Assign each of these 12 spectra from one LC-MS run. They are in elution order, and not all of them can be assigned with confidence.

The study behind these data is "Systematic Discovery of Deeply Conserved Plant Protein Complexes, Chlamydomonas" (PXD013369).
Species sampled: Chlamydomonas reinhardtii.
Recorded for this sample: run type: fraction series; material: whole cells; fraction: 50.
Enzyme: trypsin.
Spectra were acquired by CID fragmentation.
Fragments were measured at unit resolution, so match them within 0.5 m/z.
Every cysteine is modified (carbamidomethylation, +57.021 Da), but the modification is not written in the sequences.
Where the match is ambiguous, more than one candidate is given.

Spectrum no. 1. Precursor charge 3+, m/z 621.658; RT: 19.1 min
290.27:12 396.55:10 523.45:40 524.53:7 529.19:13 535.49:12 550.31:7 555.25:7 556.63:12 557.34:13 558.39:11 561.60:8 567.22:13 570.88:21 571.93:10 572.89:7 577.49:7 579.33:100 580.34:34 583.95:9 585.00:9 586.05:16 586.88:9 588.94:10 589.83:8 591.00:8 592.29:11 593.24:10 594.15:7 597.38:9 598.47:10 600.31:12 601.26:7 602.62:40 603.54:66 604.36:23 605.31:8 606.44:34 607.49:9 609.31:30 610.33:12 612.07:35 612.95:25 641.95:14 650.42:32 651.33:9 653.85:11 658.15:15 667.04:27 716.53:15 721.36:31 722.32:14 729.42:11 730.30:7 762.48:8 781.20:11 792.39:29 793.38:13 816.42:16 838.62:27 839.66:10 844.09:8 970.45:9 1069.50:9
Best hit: GKDEVEASPGVAAAPHAVR selected as M+2 - 0.99
Molecular formula: C79H129N25O27 | Bond coverage: 13 of 18 | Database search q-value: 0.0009 | Stretches of unproven order: G1-K2, P9-G10, P15-V18
Fragment ions: y5++ at 290.27; y11++ at 523.45; b5 at 529.19; b11++ at 535.49; y12++ at 567.22; b12++ at 570.88; y5 at 579.33; y5 isotope at 580.34; b13-H2O++ at 597.38; y13++ at 602.62; b13++ at 606.44; b14++ at 641.95; y6 at 650.42; y6 isotope at 651.33; y14++ at 667.04; y15++ at 716.53; y7 at 721.36; y7 isotope at 722.32; b7 at 729.42; y16++ at 781.20; y8 at 792.39; y8 isotope at 793.38; b8 at 816.42; y17++ at 838.62; b18++ at 844.09; b10 at 970.45; b11 at 1069.50

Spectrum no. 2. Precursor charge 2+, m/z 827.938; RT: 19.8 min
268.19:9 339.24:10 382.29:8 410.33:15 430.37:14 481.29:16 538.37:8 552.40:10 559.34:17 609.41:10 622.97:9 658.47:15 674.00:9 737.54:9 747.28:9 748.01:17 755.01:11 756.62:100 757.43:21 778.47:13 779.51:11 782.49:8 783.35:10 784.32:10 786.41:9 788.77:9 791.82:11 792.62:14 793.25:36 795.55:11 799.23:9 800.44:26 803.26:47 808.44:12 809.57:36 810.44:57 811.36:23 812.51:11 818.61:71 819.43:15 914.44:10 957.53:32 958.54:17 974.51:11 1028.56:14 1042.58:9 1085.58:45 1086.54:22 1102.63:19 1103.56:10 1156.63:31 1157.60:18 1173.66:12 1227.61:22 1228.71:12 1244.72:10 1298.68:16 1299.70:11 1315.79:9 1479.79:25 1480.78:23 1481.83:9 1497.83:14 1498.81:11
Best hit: AAPVAAAGAGASAEEVRR selected as M+1 - 0.99
Molecular formula: C68H116N24O24 | Bond coverage: 12 of 17 | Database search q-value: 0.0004 | Stretches of unproven order: P3-V4, S12-E14, V16-R17
Fragment ions: b4 at 339.24; a5 at 382.29; b5 at 410.33; y3 at 430.37; b6 at 481.29; b7 at 552.40; y4 at 559.34; b8 at 609.41; y13++ at 622.97; y14++ at 658.47; b10 at 737.54; y16++ at 756.62; b11 at 808.44; precursor-H2O++ at 818.61; y9-NH3 at 957.53; y9-NH3 isotope at 958.54; y9 at 974.51; y10-NH3 at 1028.56; y11-NH3 at 1085.58; y11-NH3 isotope at 1086.54; y11 at 1102.63; y11 isotope at 1103.56; y12-NH3 at 1156.63; y12-NH3 isotope at 1157.60; y12 at 1173.66; y13-NH3 at 1227.61; y13-NH3 isotope at 1228.71; y13 at 1244.72; y14-NH3 at 1298.68; y14-NH3 isotope at 1299.70; y14 at 1315.79; b17 at 1479.79; b17 isotope at 1480.78

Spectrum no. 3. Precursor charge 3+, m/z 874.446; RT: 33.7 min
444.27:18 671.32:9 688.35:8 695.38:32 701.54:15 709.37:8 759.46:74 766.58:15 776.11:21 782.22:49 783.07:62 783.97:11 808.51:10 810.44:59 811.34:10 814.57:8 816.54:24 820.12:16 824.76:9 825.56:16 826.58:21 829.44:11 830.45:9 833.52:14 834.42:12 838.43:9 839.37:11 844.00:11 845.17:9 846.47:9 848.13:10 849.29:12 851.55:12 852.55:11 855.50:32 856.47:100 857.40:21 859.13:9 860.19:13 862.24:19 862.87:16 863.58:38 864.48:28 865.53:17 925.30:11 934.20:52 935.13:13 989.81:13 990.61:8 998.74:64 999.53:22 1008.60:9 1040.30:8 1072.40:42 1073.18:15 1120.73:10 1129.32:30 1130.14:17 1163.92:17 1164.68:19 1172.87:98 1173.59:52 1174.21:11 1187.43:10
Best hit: YLSNFESNTPQCRPPKPSGLVTK selected as M+1 - 0.95
Molecular formula: C115H182N32O36S | Bond coverage: 11 of 22 | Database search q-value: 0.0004 | Stretches of unproven order: Y1-L2, S7-N8, P10-P14, P17-V21, T22-K23
Fragment ions: y7 at 701.54; y21+++ at 782.22; y14++ at 783.07; y8 at 829.44; y15++ at 833.52; b14++ at 848.13; y17++ at 934.20; y18++ at 998.74; y19++ at 1072.40; y20++ at 1129.32; y21++ at 1172.87; b21++ at 1187.43

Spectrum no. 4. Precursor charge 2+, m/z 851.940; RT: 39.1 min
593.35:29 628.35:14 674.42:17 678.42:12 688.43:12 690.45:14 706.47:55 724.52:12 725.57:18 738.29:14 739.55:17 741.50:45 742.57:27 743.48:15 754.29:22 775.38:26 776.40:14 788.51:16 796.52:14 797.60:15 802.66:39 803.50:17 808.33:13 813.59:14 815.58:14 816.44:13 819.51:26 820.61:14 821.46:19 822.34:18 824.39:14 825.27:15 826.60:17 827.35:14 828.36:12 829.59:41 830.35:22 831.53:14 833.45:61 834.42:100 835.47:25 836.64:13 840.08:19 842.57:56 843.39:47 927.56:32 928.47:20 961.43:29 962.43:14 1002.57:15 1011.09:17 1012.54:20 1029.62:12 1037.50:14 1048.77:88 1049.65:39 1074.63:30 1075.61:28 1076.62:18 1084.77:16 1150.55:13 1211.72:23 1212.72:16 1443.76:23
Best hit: AYQQHFADSPVAVLR selected as M+1 - 0.60
Fragment ions: b5 at 628.35; y7 at 741.50; y7 isotope at 742.57; b6 at 775.38; b6 isotope at 776.40; precursor-H2O++ at 842.57; y9 at 927.56; y9 isotope at 928.47; b8 at 961.43; b8 isotope at 962.43; y10 at 1074.63; y11 at 1211.72; y11 isotope at 1212.72

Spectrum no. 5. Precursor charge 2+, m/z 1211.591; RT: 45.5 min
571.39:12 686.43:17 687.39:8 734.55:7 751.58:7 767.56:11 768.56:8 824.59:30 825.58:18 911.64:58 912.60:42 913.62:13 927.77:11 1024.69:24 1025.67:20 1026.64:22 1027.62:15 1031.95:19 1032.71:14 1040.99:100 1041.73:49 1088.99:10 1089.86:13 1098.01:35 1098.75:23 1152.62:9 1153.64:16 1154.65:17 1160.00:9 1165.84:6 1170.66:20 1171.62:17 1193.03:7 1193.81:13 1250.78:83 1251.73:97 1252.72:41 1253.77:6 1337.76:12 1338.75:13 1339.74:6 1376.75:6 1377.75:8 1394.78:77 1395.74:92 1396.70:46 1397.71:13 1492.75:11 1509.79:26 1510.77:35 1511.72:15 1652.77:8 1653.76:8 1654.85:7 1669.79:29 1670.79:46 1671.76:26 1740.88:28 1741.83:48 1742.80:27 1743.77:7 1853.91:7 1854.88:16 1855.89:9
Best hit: LLN(deam)PELACDGSPEISGPVCVHR selected as M+1 - 0.75; LLNPELACDGSPEISGPVCVHR selected as M+2 - 0.15
Fragment ions (top candidate): y4 at 571.39; b7-H2O at 734.55; y6 at 767.56; y7 at 824.59; y7 isotope at 825.58; y8 at 911.64; y17++ at 927.77; y9 at 1024.69; y9 isotope at 1025.67; b9 at 1027.62; y20++ at 1098.01; y10 or b11-H2O at 1153.64; b11-NH3 or y21++ at 1154.65; y11 at 1250.78; y12 at 1337.76; y12 isotope at 1338.75; y13-H2O at 1376.75; y13-NH3 at 1377.75; y13 at 1394.78; b14-H2O or y14-NH3 at 1492.75; y14 at 1509.79; b14 at 1510.77; b14 isotope at 1511.72; y15-NH3 at 1652.77; y15-NH3 isotope at 1653.76; b16 at 1654.85; y15 at 1669.79; y16 at 1740.88; y17 at 1853.91

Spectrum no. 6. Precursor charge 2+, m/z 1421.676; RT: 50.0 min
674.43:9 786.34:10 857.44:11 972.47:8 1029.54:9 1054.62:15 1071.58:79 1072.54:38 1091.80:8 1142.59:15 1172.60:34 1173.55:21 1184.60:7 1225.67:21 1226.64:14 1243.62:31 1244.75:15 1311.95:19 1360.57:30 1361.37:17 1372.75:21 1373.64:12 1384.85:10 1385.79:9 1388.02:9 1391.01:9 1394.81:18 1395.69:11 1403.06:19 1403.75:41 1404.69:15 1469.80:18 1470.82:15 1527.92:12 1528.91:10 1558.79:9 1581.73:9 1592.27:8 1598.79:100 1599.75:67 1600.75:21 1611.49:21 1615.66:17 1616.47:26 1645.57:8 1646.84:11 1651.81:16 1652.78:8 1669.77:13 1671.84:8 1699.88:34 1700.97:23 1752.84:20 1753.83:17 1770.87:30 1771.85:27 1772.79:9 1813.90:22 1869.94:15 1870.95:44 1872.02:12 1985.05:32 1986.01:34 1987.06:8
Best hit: DASALEQAAN(deam)GLTPESLTPNADGNEVQK selected as M+1 - 0.90
Molecular formula: C117H189N33O49 | Bond coverage: 10 of 27 | Stretches of unproven order: D1-A8, P14-E15, S16-L17, P19-D22, G23-K28
Fragment ions: y6 at 674.43; b8 at 786.34; b9 at 857.44; b10 at 972.47; b11 at 1029.54; y10-NH3 at 1054.62; y10 at 1071.58; y10 isotope at 1072.54; b12 at 1142.59; y11 at 1172.60; y11 isotope at 1173.55; b13-H2O at 1225.67; b13 at 1243.62; b13 isotope at 1244.75; y13 at 1372.75; y13 isotope at 1373.64; b15 at 1469.80; b15 isotope at 1470.82; y15 at 1598.79; y15 isotope at 1599.75; b17-H2O at 1651.81; b17 at 1669.77; y16 at 1699.88; y16 isotope at 1700.97; b18-H2O at 1752.84; b18 at 1770.87; b18 isotope at 1771.85; y18 at 1869.94; y19 at 1985.05; y19 isotope at 1986.01

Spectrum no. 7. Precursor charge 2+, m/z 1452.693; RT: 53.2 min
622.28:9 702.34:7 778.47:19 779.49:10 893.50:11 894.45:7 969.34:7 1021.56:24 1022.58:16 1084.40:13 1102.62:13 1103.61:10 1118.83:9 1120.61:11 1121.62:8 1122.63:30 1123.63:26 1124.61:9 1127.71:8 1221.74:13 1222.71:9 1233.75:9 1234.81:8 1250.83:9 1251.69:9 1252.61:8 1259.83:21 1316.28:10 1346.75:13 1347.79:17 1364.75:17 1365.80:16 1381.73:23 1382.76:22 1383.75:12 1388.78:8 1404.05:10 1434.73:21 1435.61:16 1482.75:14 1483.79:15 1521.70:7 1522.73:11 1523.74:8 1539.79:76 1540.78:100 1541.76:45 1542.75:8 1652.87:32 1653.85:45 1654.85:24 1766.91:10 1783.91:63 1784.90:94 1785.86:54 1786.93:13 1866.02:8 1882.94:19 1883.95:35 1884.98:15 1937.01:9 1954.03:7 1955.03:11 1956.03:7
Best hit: SSVIYTSPDAVMLGTCVTGADGVCTITK selected as M+1 - 0.90
Molecular formula: C122H203N31O44S3 | Bond coverage: 11 of 27 | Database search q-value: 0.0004 | Stretches of unproven order: S1-D9, A10-V11, T18-A20, G22-V23, C24-K28
Fragment ions: y5 at 622.28; y7 at 778.47; y7 isotope at 779.49; y8 at 893.50; y8 isotope at 894.45; b10 or y10 at 1021.56; b11-H2O at 1102.62; b11-H2O isotope at 1103.61; b11 at 1120.61; b11 isotope at 1121.62; y11 at 1122.63; y11 isotope at 1123.63; y12 at 1221.74; y12 isotope at 1222.71; b12-H2O at 1233.75; b12-H2O isotope at 1234.81; b12 at 1251.69; b12 isotope at 1252.61; b13-H2O at 1346.75; b13 at 1364.75; b13 isotope at 1365.80; y13 at 1381.73; y13 isotope at 1382.76; y14 at 1482.75; y14 isotope at 1483.79; y15-H2O at 1521.70; b15 or y15-NH3 at 1522.73; y15 at 1539.79; y16 at 1652.87; y17-NH3 at 1766.91; y17 at 1783.91; y18 or b18 at 1882.94; y19-NH3 at 1937.01; y19 at 1954.03

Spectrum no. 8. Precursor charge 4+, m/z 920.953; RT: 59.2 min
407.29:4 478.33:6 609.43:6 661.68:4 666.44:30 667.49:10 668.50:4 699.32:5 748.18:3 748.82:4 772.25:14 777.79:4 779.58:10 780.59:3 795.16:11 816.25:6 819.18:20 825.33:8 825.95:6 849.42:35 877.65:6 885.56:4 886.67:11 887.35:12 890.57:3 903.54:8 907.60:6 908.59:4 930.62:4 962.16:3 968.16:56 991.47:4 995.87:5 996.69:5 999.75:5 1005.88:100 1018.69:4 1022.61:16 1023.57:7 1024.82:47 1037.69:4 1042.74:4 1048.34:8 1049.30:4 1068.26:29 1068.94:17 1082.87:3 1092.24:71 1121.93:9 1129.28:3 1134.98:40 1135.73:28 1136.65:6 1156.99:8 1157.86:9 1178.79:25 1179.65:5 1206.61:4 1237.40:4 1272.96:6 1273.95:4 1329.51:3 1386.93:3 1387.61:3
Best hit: KFYDGLAQELVAHGHSLDIFACALDQIGMAEMK selected as M+2 - 0.98
Molecular formula: C163H252N42O49S3 | Bond coverage: 14 of 32 | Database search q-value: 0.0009 | Stretches of unproven order: K1-S16, L17-I19, M32-K33
Fragment ions: y3 at 407.29; y4 at 478.33; y5 at 609.43; y6 at 666.44; y6 isotope at 667.49; y7 at 779.58; y7 isotope at 780.59; b22+++ or b15-H2O++ at 825.33; b16++ at 877.65; b24+++ at 886.67; y8-NH3 at 890.57; y8 at 907.60; y8 isotope at 908.59; y9 at 1022.61; y9 isotope at 1023.57; b19++ at 1048.34; b29+++ at 1068.26; b20++ at 1121.93; b31+++ at 1134.98; y10 at 1135.73; y10 isotope at 1136.65; b21++ at 1156.99; y11 at 1206.61; b22++ at 1237.40; b23++ at 1272.96; b24++ at 1329.51; b25++ at 1386.93

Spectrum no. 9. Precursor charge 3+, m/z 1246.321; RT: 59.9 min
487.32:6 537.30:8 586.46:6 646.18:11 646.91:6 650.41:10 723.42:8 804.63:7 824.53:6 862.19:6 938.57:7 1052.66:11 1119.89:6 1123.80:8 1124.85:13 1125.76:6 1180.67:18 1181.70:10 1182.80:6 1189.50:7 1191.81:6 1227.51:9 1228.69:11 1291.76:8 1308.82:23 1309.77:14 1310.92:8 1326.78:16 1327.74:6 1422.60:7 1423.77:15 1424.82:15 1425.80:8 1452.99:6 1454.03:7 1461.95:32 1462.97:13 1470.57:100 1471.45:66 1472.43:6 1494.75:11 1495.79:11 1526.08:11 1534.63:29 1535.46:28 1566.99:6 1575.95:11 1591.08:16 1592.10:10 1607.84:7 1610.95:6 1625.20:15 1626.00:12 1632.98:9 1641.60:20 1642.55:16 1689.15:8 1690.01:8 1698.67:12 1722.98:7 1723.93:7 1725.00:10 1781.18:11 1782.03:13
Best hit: GLGLLTLKPLIYAAN(deam)VMEDDLADQGANNTHVQALR selected as M+1 - 0.80; GLGLLTLKPLIYAANVMEDDLADQ(deam)GANNTHVQALR selected as M+1 - 0.10
Fragment ions (top candidate): y4 at 487.32; b6-H2O at 537.30; y5 at 586.46; b7-H2O or y18-H2O+++ at 650.41; y6 at 723.42; y15++ at 804.63; y7 at 824.53; y16++ at 862.19; y8 at 938.57; y9 at 1052.66; b11 at 1119.89; y11 at 1180.67; y11 isotope at 1181.70; y33+++ at 1189.50; y23++ at 1227.51; y12-NH3 at 1291.76; y12 at 1308.82; y12 isotope at 1309.77; y13 at 1423.77; y13 isotope at 1424.82; y27-H2O++ at 1461.95; y27++ at 1470.57; y14 at 1494.75; y14 isotope at 1495.79; y28++ at 1534.63; b30-H2O++ at 1566.99; b30++ at 1575.95; y15 at 1607.84; a16 at 1610.95; b31++ at 1625.20; y30-H2O++ at 1632.98; y31++ at 1698.67; y16 at 1722.98; y16 isotope at 1723.93; b33++ at 1725.00

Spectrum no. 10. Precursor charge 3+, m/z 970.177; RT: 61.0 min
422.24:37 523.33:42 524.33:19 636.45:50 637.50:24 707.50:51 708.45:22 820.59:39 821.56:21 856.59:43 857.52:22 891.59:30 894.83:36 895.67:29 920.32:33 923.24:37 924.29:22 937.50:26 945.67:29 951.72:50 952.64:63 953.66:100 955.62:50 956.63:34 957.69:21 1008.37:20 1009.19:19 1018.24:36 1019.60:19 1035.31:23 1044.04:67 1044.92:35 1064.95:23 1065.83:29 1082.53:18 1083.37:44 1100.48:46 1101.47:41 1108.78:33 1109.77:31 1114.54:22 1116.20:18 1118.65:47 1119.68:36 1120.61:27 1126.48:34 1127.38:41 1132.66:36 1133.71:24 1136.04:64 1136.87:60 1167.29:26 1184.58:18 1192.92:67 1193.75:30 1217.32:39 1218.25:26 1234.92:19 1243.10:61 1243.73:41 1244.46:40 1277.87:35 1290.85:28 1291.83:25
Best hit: NVLSAGISGGVYPTEQ(deam)SIGALALAITSCR selected as M+2 - 0.50; NVLSAGISGGVYPTEQSIGALALAITSCR selected as M+3 - 0.30; N(deam)VLSAGISGGVYPTEQSIGALALAITSCR selected as M+2 - 0.05
Fragment ions (top candidate): y3 at 422.24; y4 at 523.33; y4 isotope at 524.33; y5 at 636.45; y6 at 707.50; y6 isotope at 708.45; y7 at 820.59; y7 isotope at 821.56; b10 at 856.59; b10 isotope at 857.52; y8 at 891.59; b11 at 955.62; b11 isotope at 956.63; b22-H2O++ at 1035.31; b22++ at 1044.04; y21++ at 1083.37; b12 at 1118.65; b12 isotope at 1119.68; y11 at 1132.66; y11 isotope at 1133.71; b25++ at 1192.92; y26++ at 1290.85

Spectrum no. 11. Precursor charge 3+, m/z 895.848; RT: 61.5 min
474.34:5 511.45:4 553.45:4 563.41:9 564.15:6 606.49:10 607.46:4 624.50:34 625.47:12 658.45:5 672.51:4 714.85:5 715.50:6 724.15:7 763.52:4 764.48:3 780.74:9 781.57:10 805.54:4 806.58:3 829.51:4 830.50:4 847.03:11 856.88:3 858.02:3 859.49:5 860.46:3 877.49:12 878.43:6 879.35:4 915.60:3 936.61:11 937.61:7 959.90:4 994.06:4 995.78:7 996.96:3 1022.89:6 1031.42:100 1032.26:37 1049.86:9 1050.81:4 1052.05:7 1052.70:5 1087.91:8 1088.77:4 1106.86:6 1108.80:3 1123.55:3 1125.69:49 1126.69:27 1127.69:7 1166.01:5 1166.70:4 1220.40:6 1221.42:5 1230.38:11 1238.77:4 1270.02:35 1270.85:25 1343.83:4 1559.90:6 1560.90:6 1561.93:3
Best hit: AASPLALPPQNTLTALPLEQALDLVK selected as M+1 - 0.70; AASPLALPPQN(deam)TLTALPLEQALDLVK - 0.20
Fragment ions (top candidate): y4 at 474.34; b6 at 511.45; y10++ at 563.41; b7-H2O at 606.49; b7-H2O isotope at 607.46; b7 at 624.50; b7 isotope at 625.47; y6 at 658.45; b16++ at 780.74; y8 at 915.60; y19++ at 1031.42; b21++ at 1049.86; y20++ at 1087.91; y10 at 1125.69; y10 isotope at 1126.69; y11 at 1238.77; b25++ at 1270.02; b16 at 1559.90; b16 isotope at 1560.90

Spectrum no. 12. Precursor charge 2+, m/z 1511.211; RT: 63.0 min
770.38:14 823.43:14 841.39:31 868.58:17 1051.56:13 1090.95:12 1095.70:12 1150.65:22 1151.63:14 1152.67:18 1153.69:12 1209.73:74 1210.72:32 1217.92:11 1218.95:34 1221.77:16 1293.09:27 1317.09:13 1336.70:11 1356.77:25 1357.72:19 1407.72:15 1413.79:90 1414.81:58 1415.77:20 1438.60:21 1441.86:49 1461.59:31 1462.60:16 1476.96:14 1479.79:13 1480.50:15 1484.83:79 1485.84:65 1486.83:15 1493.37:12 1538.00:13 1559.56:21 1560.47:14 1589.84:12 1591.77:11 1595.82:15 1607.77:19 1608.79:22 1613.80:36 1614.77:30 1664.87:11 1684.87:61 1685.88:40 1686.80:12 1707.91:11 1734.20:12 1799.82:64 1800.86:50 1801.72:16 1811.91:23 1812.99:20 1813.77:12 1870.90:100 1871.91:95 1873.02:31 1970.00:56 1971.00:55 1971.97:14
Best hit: GDTYWFAPIVADAEAGFGGNLNAYELMK selected as M+1 - 0.99
Molecular formula: C139H198N32O42S | Bond coverage: 14 of 27 | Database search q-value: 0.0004 | Stretches of unproven order: G1-F6, P8-I9, N20-L21, N22-K28
Fragment ions: b6 at 770.38; b7-H2O at 823.43; b7 at 841.39; y7 at 868.58; b9 at 1051.56; y9 at 1095.70; b10 at 1150.65; b10 isotope at 1151.63; y10 at 1152.67; y10 isotope at 1153.69; y11 at 1209.73; y11 isotope at 1210.72; b11 at 1221.77; b12 at 1336.70; y12 at 1356.77; y12 isotope at 1357.72; b13 at 1407.72; y13 at 1413.79; y13 isotope at 1414.81; y14 at 1484.83; y14 isotope at 1485.84; b15-H2O at 1589.84; y15-H2O at 1595.82; b15 at 1607.77; b15 isotope at 1608.79; y15 at 1613.80; y15 isotope at 1614.77; b16 at 1664.87; y16 at 1684.87; y16 isotope at 1685.88; y17 at 1799.82; y17 isotope at 1800.86; b17 at 1811.91; b17 isotope at 1812.99; y18 at 1870.90; y18 isotope at 1871.91; y19 at 1970.00; y19 isotope at 1971.00